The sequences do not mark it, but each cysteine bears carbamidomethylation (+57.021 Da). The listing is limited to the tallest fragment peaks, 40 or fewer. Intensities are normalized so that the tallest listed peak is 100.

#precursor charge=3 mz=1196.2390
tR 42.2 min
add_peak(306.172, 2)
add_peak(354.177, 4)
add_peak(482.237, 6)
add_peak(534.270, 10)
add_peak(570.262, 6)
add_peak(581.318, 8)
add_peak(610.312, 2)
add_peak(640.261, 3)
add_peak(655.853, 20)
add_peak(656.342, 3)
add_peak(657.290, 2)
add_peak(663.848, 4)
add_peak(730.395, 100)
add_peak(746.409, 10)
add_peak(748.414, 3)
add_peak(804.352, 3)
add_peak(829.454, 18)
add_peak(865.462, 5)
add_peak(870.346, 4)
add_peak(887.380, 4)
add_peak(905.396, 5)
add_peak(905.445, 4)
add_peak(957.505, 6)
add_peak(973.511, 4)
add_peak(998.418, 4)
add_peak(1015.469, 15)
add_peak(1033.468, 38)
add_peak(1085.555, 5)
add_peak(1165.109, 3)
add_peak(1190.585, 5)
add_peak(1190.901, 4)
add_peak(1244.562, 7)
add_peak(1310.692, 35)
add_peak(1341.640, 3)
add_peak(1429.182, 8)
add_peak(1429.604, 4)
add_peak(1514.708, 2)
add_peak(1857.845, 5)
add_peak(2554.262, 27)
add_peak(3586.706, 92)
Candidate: QQQGQSFTQPQQQQSQSFGQPQQQVPVEVMR [0.90]
Modifications: none; Molecular formula: C151H236N48O52S; Error: -1.9 ppm
Identified fragments: 534.270 (y4); 730.395 (y6); 829.454 (y7); 957.505 (y8); 1310.692 (y11); 655.853 (y11^2+); 2554.262 (y22); 1341.640 (y23^2+); 570.262 (b5); 657.290 (b6); 804.352 (b7); 905.396 (b8); 1033.468 (b9); 1514.708 (b13); 1857.845 (b16); 640.261 (b6-NH3); 1015.469 (b9-H2O); 1190.585 (p-NH3^3+); 3586.706 (p); 354.177 (int(QPQ)); 482.237 (int(QPQQ))

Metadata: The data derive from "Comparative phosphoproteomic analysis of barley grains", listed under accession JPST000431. Conditions of this sample: organism: Hordeum vulgare; material: seed embryo; extract: phosphopeptide enrichment (HAMMOC). The protease used was trypsin. Source instrument: TripleTOF 5600.